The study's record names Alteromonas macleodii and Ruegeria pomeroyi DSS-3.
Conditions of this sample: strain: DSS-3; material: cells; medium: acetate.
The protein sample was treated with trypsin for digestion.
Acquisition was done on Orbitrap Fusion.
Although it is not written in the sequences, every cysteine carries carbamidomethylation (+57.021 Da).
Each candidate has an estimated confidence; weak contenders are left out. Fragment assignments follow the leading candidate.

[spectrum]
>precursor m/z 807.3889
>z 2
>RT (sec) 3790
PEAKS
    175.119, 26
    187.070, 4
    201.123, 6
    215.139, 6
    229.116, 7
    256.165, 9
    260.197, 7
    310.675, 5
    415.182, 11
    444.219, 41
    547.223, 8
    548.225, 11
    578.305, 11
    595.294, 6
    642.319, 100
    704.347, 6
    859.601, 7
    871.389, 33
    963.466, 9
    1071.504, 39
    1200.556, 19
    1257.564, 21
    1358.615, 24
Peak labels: 175.119 y1; 444.219 y4; 642.319 y6; 871.389 y8; 1071.504 y10; 1200.556 y11; 1257.564 y12; 1358.615 y13; 256.165 b3; 187.070 internal GE; 201.123 internal SL; 215.139 internal LT
Call: AALTGESLNDPTPGDR
P(correct): 99%
Precursor mass error: -3.7 ppm
Matched intensity: 79%
Bond coverage: 8 of 15
Protein: Porin domain-containing protein (SPO0087, Q5LWP2)
Location: 86-101
Neutral mass: 1612.763 Da
Termini: one end was not made by the enzyme